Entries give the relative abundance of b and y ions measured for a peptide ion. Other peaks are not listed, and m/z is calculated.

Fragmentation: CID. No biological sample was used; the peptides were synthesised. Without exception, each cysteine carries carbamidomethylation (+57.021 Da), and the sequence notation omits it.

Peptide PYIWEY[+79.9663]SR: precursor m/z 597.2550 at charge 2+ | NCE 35
261.123 [460] (b2);
262.151 [50] (y2);
374.207 [240] (b3);
467.197 [20] (y6++);
505.181 [160] (y3);
548.729 [40] (y7++);
560.287 [80] (b4);
634.223 [220] (y4);
689.329 [60] (b5);
820.303 [999] (y5);
932.359 [20] (b6);
933.387 [549] (y6);
1096.450 [60] (y7)

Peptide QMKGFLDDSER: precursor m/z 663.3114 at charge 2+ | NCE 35
260.106 [182] (b2);
391.194 [636] (y3);
506.221 [636] (y4);
533.762 [545] (y9++);
576.255 [182] (b10++);
592.291 [272] (b5);
599.282 [454] (y10++);
621.247 [454] (y5);
734.332 [363] (y6);
820.402 [182] (b7);
881.400 [182] (y7);
935.429 [182] (b8);
938.421 [999] (y8);
1066.516 [454] (y9)

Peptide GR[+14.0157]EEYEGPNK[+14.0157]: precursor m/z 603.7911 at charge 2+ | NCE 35
228.146 [20] (b2);
275.171 [20] (y2);
357.188 [40] (b3);
372.224 [50] (y3);
429.246 [999] (y4);
466.709 [30] (b8++);
486.231 [170] (b4);
558.288 [70] (y5);
575.280 [30] (y9++);
649.294 [80] (b5);
721.352 [170] (y6);
778.337 [969] (b6);
835.358 [190] (b7);
850.394 [70] (y7);
932.411 [20] (b8);
979.437 [150] (y8);
1046.454 [180] (b9)

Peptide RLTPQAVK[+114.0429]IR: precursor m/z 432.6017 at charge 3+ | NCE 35
175.119 [80] (y1);
234.650 [30] (b4++);
265.674 [70] (y3++);
270.192 [50] (b2);
288.203 [490] (y2);
298.679 [260] (b5++);
315.208 [509] (y4++);
334.198 [639] (b6++);
350.727 [200] (y5++);
371.240 [420] (b3);
383.732 [170] (b7++);
414.756 [160] (y6++);
463.283 [120] (y7++);
468.293 [20] (b4);
504.801 [110] (b8++);
530.341 [999] (y3);
561.343 [40] (b9++);
596.352 [380] (b5);
629.409 [420] (y4);
667.389 [579] (b6);
700.446 [440] (y5);
766.457 [180] (b7)

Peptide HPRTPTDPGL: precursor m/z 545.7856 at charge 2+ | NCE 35
235.119 [50] (b2);
286.176 [759] (y3);
401.203 [20] (y4);
403.201 [320] (b7++);
451.728 [30] (b8++);
477.256 [120] (y9++);
480.238 [100] (b9++);
492.268 [10] (b4);
599.304 [20] (y6);
700.351 [20] (y7);
805.395 [999] (b7);
856.452 [60] (y8);
953.505 [150] (y9)

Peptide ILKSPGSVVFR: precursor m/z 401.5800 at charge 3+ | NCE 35
175.119 [170] (y1);
211.132 [60] (y3++);
227.175 [190] (b2);
260.666 [60] (y4++);
270.181 [30] (b5++);
304.182 [50] (y5++);
322.187 [210] (y2);
342.208 [70] (b7++);
355.270 [20] (b3);
381.219 [70] (y7++);
391.742 [270] (b8++);
421.256 [490] (y3);
424.735 [30] (y8++);
441.276 [60] (b9++);
442.302 [20] (b4);
488.782 [999] (y9++);
514.811 [10] (b10++);
520.324 [70] (y4);
545.324 [350] (y10++);
596.377 [20] (b6);
607.356 [20] (y5);
683.409 [60] (b7);
761.430 [10] (y7);
782.477 [50] (b8);
848.462 [10] (y8)

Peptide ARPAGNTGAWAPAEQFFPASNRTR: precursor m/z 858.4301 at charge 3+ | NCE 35
398.707 [10] (b9++);
401.220 [50] (y7++);
432.268 [10] (y3);
453.257 [10] (b5);
474.754 [30] (y8++);
491.746 [20] (b10++);
527.265 [40] (b11++);
546.311 [10] (y4);
548.288 [20] (y9++);
567.300 [20] (b6);
575.791 [20] (b12++);
611.310 [10] (b13++);
612.318 [170] (y10++);
633.343 [10] (y5);
668.347 [30] (b7);
675.831 [20] (b14++);
676.839 [20] (y11++);
704.380 [20] (y6);
712.357 [20] (y12++);
725.369 [40] (b8);
739.860 [50] (b15++);
760.884 [120] (y13++);
796.406 [170] (b9);
801.433 [140] (y7);
813.395 [70] (b16++);
886.929 [20] (b17++);
889.442 [90] (y15++);
924.961 [50] (y16++);
935.455 [10] (b18++);
948.501 [40] (y8);
953.471 [90] (y17++);
970.974 [10] (b19++);
982.485 [90] (b10);
1003.995 [90] (y18++);
1053.522 [310] (b11);
1061.017 [30] (y19++);
1071.511 [10] (b21++);
1089.527 [110] (y20++);
1095.569 [30] (y9);
1125.046 [40] (y21++);
1149.562 [60] (b22++);
1150.575 [50] (b12);
1173.572 [999] (y22++);
1200.086 [60] (b23++);
1221.612 [30] (b13);
1223.628 [30] (y10);
1251.623 [10] (y23++);
1350.655 [110] (b14);
1352.671 [30] (y11);
1478.714 [20] (b15);
1520.760 [20] (y13);
1625.782 [10] (b16)

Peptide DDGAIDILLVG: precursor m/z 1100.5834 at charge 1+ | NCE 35
700.315 [40] (b7);
813.399 [120] (b8);
926.483 [380] (b9);
1025.551 [999] (b10)

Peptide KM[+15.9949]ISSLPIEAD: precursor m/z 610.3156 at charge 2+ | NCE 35
205.082 [40] (y2);
334.124 [30] (y3);
387.215 [20] (b7++);
389.222 [30] (b3);
443.757 [30] (b8++);
476.254 [30] (b4);
508.278 [230] (b9++);
544.261 [999] (y5);
563.286 [40] (b5);
657.345 [40] (y6);
676.370 [480] (b6);
744.377 [20] (y7);
773.423 [10] (b7);
831.409 [30] (y8);
886.507 [160] (b8);
1015.549 [170] (b9)

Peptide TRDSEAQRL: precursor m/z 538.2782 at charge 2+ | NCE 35
258.156 [200] (b2);
288.203 [60] (y2);
330.651 [10] (b6++);
373.183 [609] (b3);
394.680 [40] (b7++);
416.262 [110] (y3);
460.215 [490] (b4);
472.731 [999] (b8++);
487.299 [919] (y4);
589.258 [789] (b5);
616.341 [110] (y5);
660.295 [240] (b6);
703.373 [799] (y6);
788.353 [340] (b7);
818.400 [749] (y7)

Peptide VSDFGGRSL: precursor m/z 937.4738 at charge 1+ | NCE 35
506.225 [10] (b5);
636.346 [999] (y6);
719.347 [110] (b7);
751.373 [60] (y7);
806.379 [50] (b8)

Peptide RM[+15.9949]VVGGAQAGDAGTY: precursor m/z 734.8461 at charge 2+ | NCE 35
283.129 [80] (y2);
304.144 [20] (b2);
340.150 [80] (y3);
403.212 [110] (b3);
408.213 [20] (b8++);
411.187 [60] (y4);
443.732 [30] (b9++);
472.243 [20] (b10++);
502.281 [460] (b4);
526.214 [30] (y5);
529.756 [140] (b11++);
559.302 [110] (b5);
565.275 [400] (b12++);
583.236 [190] (y6);
593.785 [210] (b13++);
616.324 [70] (b6);
644.309 [999] (b14++);
654.273 [280] (y7);
687.361 [270] (b7);
782.332 [130] (y8);
815.419 [480] (b8);
853.369 [50] (y9);
886.456 [509] (b9);
910.390 [80] (y10);
943.478 [140] (b10);
967.412 [410] (y11);
1058.505 [430] (b11);
1066.480 [150] (y12);
1129.542 [500] (b12);
1165.548 [20] (y13);
1186.563 [220] (b13)

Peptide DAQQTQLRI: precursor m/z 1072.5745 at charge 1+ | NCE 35
529.346 [10] (y4);
544.236 [20] (b5);
630.393 [20] (y5);
758.452 [20] (y6);
785.379 [30] (b7);
886.510 [10] (y7);
941.480 [110] (b8);
957.548 [999] (y8)

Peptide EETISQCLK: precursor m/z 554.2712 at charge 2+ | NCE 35
259.092 [30] (b2);
260.197 [10] (y2);
360.140 [20] (b3);
420.228 [120] (y3);
425.229 [100] (y7++);
473.224 [40] (b4);
548.286 [90] (y4);
635.318 [999] (y5);
748.402 [80] (y6);
849.450 [120] (y7);
961.430 [20] (b8)